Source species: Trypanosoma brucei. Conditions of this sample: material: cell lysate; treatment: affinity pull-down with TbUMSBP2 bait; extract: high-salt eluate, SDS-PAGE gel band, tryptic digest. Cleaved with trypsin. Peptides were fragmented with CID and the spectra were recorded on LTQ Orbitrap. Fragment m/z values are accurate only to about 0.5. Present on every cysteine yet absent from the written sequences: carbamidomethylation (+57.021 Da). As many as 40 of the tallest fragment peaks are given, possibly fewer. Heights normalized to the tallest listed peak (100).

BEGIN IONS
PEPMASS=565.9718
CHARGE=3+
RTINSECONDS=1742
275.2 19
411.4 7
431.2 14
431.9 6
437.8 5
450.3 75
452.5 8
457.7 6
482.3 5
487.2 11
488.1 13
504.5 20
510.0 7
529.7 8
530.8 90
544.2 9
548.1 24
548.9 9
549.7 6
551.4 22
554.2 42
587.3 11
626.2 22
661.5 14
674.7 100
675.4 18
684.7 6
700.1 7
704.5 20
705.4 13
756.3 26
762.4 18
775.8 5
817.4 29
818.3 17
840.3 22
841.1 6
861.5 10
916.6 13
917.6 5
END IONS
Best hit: QGYPYLIVTSSPDKK
Confidence: 99%
PTMs: none
Formula: C78H122N18O24
Calculated mass: 1694.8879 Da
Matched intensity: 57%
Cleavages seen: 10 of 14
Protein: Aminopeptidase (Tb11.02.1070, Q386F5)
Position in protein: 464-478
What each peak is:
- 275.2: y2
- 431.2: y8++
- 450.3: y12+++
- 487.2: y4
- 488.1: y9++
- 504.5: y13+++
- 544.2: y10++
- 626.2: y11++
- 661.5: y6
- 674.7: y12++
- 704.5: b6-H2O
- 756.3: y13++
- 762.4: y7
- 817.4: b7-H2O
- 818.3: b7-H2O iso1
- 861.5: y8
- 916.6: b8-H2O
- 917.6: b8-H2O iso1